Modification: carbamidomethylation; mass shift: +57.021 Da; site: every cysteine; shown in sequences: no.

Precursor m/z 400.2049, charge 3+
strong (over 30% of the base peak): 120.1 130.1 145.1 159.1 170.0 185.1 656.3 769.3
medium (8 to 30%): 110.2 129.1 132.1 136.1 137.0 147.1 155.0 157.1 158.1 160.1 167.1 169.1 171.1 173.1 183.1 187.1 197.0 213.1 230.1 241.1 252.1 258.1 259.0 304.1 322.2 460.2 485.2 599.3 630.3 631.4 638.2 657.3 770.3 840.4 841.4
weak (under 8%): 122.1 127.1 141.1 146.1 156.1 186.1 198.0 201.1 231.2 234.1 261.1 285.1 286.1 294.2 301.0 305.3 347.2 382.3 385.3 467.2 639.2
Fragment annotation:
immonium Y	136.1
a2	145.1
b2-H2O	155.0
immonium W	159.1
y1-H2O	167.1
b2	173.1
y1	185.1
y2-H2O	304.1
y2	322.2
y6 2+	385.3
y3-H2O	467.2
y3	485.2
y4	599.3
y5	656.3
y5 M+1	657.3
y6	769.3
y6 M+1	770.3
y7	840.4
y7 M+1	841.4
Candidates, best first:
* TAWALGNYHR(+10) | 99%
Calculated mass: 1197.5919 Da; Error: +0.8 ppm; Intensity explained: 49%; From protein: Leukocyte receptor cluster member 8 (LENG8, Q96PV6); Taxon: Homo sapiens; Neutral mass: 1197.593 Da; Order not shown by the fragments: T1-A2

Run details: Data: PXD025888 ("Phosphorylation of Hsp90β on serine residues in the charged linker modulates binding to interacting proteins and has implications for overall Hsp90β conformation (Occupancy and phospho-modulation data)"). The biological material was derived from Homo sapiens. Mass spectrometer: Orbitrap Fusion. Fragment tolerance: 0.5 m/z.